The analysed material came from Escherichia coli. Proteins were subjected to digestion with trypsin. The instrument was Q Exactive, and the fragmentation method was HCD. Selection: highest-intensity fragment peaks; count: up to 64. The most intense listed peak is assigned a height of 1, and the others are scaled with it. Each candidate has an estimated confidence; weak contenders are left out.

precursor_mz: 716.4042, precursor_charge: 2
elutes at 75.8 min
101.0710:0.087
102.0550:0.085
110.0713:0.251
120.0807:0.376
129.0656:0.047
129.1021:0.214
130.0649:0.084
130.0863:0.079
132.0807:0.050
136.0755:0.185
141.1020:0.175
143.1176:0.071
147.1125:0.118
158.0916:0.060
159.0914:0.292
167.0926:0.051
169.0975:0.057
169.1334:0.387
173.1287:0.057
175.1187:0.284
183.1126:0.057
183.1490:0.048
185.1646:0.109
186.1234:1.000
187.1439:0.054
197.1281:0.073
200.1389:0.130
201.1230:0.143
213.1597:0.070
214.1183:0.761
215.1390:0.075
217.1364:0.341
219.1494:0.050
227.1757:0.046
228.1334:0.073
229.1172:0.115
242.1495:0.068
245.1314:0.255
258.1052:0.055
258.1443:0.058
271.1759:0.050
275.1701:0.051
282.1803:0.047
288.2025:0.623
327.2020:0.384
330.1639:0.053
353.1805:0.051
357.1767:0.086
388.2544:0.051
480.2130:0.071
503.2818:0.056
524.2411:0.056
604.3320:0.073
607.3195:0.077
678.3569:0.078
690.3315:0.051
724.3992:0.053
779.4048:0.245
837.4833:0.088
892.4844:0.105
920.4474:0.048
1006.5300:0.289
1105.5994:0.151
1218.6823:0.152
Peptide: [Carbamidomethyl]-GVLVNITAGFDLR, fair
Fragment matches:
101.0710  AG-CO internal
120.0807  imm(F)
129.0656  AG internal
158.0916  y1-NH3
175.1187  y1
185.1646  VL-CO internal
186.1234  a2
187.1439  IT-CO internal
197.1281  IT-H2O internal
200.1389  NI-CO internal
201.1230  DL-CO internal
213.1597  VL internal
214.1183  b2
215.1390  IT internal
228.1334  NI internal
229.1172  DL internal
271.1759  y2-NH3
288.2025  y2
327.2020  b3
607.3195  y5
678.3569  y6
779.4048  y7
892.4844  y8
1006.5300  y9
1105.5994  y10
1218.6823  y11